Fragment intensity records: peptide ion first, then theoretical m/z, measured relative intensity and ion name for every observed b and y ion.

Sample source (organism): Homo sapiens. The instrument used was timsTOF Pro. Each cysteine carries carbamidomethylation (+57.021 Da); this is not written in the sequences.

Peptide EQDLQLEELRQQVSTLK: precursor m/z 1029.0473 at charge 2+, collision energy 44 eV
373.135 57 b3
614.278 39 b5
727.362 68 b6
985.447 11 b8
1098.531 100 b9
1510.750 10 b12

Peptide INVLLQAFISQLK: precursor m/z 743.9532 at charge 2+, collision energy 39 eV
327.203 68 b3
440.287 30 b4
475.287 50 y4
553.371 32 b5
588.372 64 y5
735.440 59 y6
752.466 54 b7
806.477 100 y7
899.535 38 b8
934.536 58 y8
1047.620 50 y9
1160.704 15 y10
1259.772 14 y11
1373.815 16 y12

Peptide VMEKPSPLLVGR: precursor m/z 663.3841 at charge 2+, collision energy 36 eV
231.116 10 b2
232.140 27 y2
331.209 19 y3
360.159 17 b3
444.293 14 y4
488.254 9 b4
585.307 2 b5
654.430 10 y6
741.462 16 y7
838.515 100 y8
882.475 1 b8
966.609 11 y9
995.559 10 b9
1095.652 23 y10

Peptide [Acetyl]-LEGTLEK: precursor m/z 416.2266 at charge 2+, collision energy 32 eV
276.155 53 y2
285.145 22 b2
389.239 100 y3
490.287 62 y4
676.351 6 y6

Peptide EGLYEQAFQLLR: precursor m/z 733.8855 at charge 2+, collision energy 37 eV
300.155 47 b3
401.287 55 y3
463.219 31 b4
529.346 37 y4
592.261 20 b5
676.414 47 y5
747.451 100 y6
791.357 36 b7
875.510 44 y7
1004.552 87 y8
1066.484 27 b9
1167.616 25 y9
1292.652 21 b11
1337.721 26 y11

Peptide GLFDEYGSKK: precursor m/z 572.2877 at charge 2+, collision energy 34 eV
275.208 94 y2
318.181 55 b3
362.240 100 y3
419.261 51 y4
582.325 61 y5
711.367 65 y6
826.394 50 y7
973.463 45 y8

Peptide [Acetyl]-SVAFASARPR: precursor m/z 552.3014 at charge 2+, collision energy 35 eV
229.118 52 b2
300.155 57 b3
447.224 60 b4
499.310 64 y4
586.342 48 y5
657.379 47 y6
804.448 36 y7
832.431 26 b8
875.485 100 y8
929.484 32 b9

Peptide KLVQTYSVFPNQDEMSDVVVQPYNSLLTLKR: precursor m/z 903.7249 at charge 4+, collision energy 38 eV
469.313 65 b4
517.346 60 y4
602.856 100 y10++
630.430 54 y5
820.456 69 b7
825.412 100 b14++
916.517 62 y16++
919.525 88 b8
944.589 96 y8
982.038 83 y17++
1046.559 58 y18++
1066.593 45 b9
1104.073 91 y19++
1204.705 66 y10
1225.123 79 y21++

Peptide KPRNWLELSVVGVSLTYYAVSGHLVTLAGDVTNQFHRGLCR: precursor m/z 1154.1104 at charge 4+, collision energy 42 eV
505.255 25 y4
924.505 23 b7
1089.091 44 b19++
1097.569 100 y19++
1126.079 46 y20++
1502.728 26 y12

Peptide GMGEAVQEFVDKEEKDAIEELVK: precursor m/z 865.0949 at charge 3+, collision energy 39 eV
246.091 50 b3
375.133 56 b4
446.170 24 b5
488.308 18 y4
522.800 40 y9++
545.239 52 b6
617.350 19 y5
673.297 59 b7
715.891 44 y12++
730.435 31 y6
773.404 33 y13++
775.346 39 b14++
801.472 42 y7
802.340 36 b8
896.472 31 y15++
896.907 32 b16++
916.499 49 y8
932.425 30 b17++
960.994 26 y16++
1025.023 90 y17++
1044.594 25 y9
1074.557 40 y18++
1110.076 43 y19++
1163.504 30 b11
1173.636 33 y10
1174.552 39 b21++
1174.597 100 y20++
1203.108 42 y21++
1224.086 51 b22++
1302.679 12 y11
1420.641 31 b13
1430.774 31 y12

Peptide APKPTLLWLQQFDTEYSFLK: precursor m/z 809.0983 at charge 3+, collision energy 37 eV
297.192 10 b3
407.265 42 y3
454.274 77 b8++
510.816 100 b9++
608.377 26 b6
638.874 72 b11++
657.361 62 y5
721.461 60 b7
852.917 81 y13++
907.540 34 b8
1002.478 9 y8
1020.624 28 b9
1149.546 54 y9
1405.663 41 y11

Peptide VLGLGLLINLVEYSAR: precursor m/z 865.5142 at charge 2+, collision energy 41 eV
440.287 72 b5
553.371 100 b6
724.362 58 y6
1006.666 63 b10
1064.573 34 y9

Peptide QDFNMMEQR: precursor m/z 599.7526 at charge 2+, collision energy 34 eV
432.220 35 y3
563.261 80 y4
636.245 100 b5
694.301 65 y5
808.344 77 y6
955.412 52 y7
1070.439 38 y8